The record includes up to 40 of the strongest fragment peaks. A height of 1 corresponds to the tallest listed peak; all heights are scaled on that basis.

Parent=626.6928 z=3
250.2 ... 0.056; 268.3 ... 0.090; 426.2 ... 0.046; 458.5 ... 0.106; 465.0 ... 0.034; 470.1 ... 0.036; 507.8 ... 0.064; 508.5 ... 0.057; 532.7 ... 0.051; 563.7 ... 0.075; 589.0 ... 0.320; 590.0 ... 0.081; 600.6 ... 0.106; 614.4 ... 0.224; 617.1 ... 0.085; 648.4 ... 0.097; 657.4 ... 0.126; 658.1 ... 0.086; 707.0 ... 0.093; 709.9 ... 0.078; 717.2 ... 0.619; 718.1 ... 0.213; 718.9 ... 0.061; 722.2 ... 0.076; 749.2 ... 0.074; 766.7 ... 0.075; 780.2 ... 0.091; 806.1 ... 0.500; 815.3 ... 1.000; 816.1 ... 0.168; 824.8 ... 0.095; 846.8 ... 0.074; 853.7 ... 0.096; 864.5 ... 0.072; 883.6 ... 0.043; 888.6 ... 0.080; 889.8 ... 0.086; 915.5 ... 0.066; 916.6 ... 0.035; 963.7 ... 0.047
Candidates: {"IK[+8.0142]GEVDVDVPK[+8.0142]LEGDLK[+8.0142]": "85%", "none of these": "15%"}
Molecular formula: C64[13C]18H140N14[15N]6O28
Explained intensity: 45%
Bonds covered: 6 of 16
Protein match: AHNAK nucleoprotein (Ahnak, E9Q616)
Observed mass: 1877.057 Da
Order not shown by the fragments: G3-E4, V5-D8, P10-D15, L16-K17
Peak annotations:
268.3  y2
458.5  y8^2+
507.8  y9^2+
589.0  y16^3+
722.2  y13^2+
806.1  b15^2+
815.3  y15^2+
853.7  b16-H2O^2+
864.5  b8
915.5  y8
916.6  y8 isotope
963.7  b9

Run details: Taxonomy: Mus musculus. Conditions of this sample: strain: C2; material: myotubes; treatment: electrical pulse stimulation 4 h; time: differentiation day 4; extract: streptavidin pull-down of biotinylated proteins; mixed conditions: BirA* control, BirA*-FLNc d18-21 with biotin, BirA*-FLNc d18-21 without biotin. Digestion was done with trypsin. The mass spectrometer was LTQ Orbitrap Elite. The fragment scans are low resolution (about ±0.5 m/z).